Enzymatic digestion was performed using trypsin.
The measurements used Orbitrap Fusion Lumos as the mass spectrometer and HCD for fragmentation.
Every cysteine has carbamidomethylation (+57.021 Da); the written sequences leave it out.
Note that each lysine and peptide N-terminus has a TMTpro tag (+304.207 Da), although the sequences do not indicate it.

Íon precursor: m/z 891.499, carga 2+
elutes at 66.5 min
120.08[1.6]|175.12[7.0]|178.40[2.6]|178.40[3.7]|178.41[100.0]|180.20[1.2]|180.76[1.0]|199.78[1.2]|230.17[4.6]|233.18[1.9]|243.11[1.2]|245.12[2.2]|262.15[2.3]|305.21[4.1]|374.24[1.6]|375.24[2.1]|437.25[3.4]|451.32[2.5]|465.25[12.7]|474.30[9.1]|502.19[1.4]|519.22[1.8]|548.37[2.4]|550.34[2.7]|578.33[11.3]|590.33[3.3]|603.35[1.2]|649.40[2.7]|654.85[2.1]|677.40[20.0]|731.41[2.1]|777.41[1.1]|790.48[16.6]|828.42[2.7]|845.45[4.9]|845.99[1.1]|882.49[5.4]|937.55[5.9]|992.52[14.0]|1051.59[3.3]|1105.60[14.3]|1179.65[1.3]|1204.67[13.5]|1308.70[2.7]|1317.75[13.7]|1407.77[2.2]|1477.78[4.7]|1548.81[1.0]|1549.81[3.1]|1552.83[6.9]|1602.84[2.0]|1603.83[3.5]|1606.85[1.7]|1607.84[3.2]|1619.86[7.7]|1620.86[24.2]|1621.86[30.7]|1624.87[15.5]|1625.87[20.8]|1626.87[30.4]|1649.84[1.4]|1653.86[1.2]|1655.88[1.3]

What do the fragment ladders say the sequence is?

Given a precursor m/z of 891.499 and a charge of 2+, the neutral mass equals 1780.983 Da.

y ladder, starting at 19.018 for water plus a proton, read from the C-terminus:
y1 175.12: +156.10 = R
y2 262.15: +87.03 = S
y3 375.24: +113.09 = L/I
y4 474.30: +99.06 = V
y5 603.35: +129.05 = E
y6 731.41: +128.06 = Q
y7 845.45: +114.04 = N
y8 992.52: +147.07 = F
y9 1105.60: +113.08 = L/I
y10 1204.67: +99.07 = V
y11 1317.75: +113.08 = L/I
Beyond the last y ion, up to the whole peptide (MH+): 464.24 = C(+57.02) with the terminal +304.21

b ladder, read from the N-terminal end, beginning with a proton (1.007):
b1 465.25: +464.24 = C(+57.02) with the terminal +304.21
b2 578.33: +113.08 = L/I
b3 677.40: +99.07 = V
b4 790.48: +113.08 = L/I
b5 937.55: +147.07 = F
b6 1051.59: +114.04 = N
b7 1179.65: +128.06 = Q
b8 1308.70: +129.05 = E
b9 1407.77: +99.07 = V
Delta (MH+ - H2O - last b): 356.21 = a gap, not read here

Record: peptide CLVIFNQEVISR, matched; mass 1780.983 Da, calculated. The steps do not tell L from I, so the letters chosen there are not shown by the ladders.

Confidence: 0.99
Fragment matches:
120.08  imm(F)
175.12  y1+
245.12  y2-NH3+
262.15  y2+
305.21  tag ion
375.24  y3+
437.25  a1+
465.25  b1+
474.30  y4+
519.22  FNQE internal
550.34  a2+
578.33  b2+
603.35  y5+
649.40  a3+
677.40  b3+
731.41  y6+
790.48  b4+
828.42  y7-NH3+
845.45  y7+
882.49  precursor-H2O++
937.55  b5+
992.52  y8+
1051.59  b6+
1105.60  y9+
1179.65  b7+
1204.67  y10+
1308.70  b8+
1317.75  y11+
1407.77  b9+